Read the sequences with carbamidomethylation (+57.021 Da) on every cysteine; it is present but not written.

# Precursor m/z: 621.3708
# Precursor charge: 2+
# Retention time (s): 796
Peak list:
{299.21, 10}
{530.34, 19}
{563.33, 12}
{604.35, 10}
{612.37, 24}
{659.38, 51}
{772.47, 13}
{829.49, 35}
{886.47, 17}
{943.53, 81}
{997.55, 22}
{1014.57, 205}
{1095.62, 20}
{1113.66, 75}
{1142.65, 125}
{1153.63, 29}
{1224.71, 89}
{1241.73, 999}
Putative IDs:
1. VKANGIELNRK: 0.99
PTMs: none
Chemical formula: C53H96N18O16
Monoisotopic mass: 1240.7252 Da
Precursor mass error: +1.5 ppm
Intensity explained: 88%
Precursor neutral mass: 1240.727 Da
Order not shown by the fragments: L8-R10
Explained peaks:
299.21,b3
530.34,y4
563.33,y10-NH3^2+
612.37,parent-H2O^2+
659.38,y5
772.47,y6
829.49,y7
943.53,y8
997.55,y9-NH3
1014.57,y9
1095.62,b10
1142.65,y10
1241.73,parent

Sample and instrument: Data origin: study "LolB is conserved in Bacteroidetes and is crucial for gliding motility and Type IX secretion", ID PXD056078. Sampled organism(s): Flavobacterium johnsoniae. Proteolysis was carried out with trypsin. Measured on timsTOF Pro.